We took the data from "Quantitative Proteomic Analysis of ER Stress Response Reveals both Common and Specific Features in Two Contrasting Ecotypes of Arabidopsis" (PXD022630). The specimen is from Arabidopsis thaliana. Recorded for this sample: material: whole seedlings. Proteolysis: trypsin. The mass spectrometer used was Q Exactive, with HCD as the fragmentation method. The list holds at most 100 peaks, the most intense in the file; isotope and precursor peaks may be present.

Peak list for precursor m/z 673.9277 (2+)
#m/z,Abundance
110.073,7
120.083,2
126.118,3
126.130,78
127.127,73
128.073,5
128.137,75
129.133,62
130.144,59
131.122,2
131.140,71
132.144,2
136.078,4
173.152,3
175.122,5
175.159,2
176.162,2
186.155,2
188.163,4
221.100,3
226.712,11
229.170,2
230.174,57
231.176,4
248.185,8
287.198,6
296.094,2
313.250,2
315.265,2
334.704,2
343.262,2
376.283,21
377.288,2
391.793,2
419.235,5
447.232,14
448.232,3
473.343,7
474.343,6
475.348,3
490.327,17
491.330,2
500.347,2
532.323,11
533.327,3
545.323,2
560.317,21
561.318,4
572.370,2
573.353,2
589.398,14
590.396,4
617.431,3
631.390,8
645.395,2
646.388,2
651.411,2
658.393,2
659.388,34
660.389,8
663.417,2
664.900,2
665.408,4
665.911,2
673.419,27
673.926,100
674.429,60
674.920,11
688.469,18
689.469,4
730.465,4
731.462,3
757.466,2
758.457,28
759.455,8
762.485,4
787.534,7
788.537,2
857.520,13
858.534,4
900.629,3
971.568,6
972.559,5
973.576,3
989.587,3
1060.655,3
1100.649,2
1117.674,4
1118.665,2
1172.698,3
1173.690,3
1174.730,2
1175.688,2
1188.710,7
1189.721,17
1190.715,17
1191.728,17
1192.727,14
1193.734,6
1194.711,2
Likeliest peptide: [TMT6plex]-GC[Carbamidomethyl]LVVVNK[TMT6plex]
Probability correct: 99%
Mass error: +18.6 ppm
Bonds covered: 7 of 7
Fragment matches:
parent^2: 673.926
reporter: 126.130
reporter: 128.137
reporter: 127.127
reporter: 131.140
reporter: 129.133
parent^2 M+1: 674.429
reporter: 130.144
tag ion: 230.174
b4: 659.388
b5: 758.457
y1: 376.283
b3: 560.317
y4: 688.469
y2: 490.327
b2: 447.232
y3: 589.398
b6: 857.520
a3: 532.323
parent^2 M+2: 674.920
b4 M+1: 660.389
b5 M+1: 759.455
a4: 631.390
y5: 787.534
b7: 971.568
b1: 287.198
a2: 419.235
b7 M+1: 972.559
b6 M+1: 858.534
parent-NH3^2: 665.408
y3 M+1: 590.396
b3 M+1: 561.318
a5: 730.465
y4 M+1: 689.469
tag ion M+1: 231.176
b2 M+1: 448.232
y6: 900.629
reporter: 126.118
b7 M+2: 973.576
y7: 1060.655
a3 M+1: 533.327
a5 M+1: 731.462
y5 M+1: 788.537
reporter M+1: 132.144
parent-NH3^2 M+1: 665.911
y3-NH3: 572.370
y2 M+1: 491.330
y1 M+1: 377.288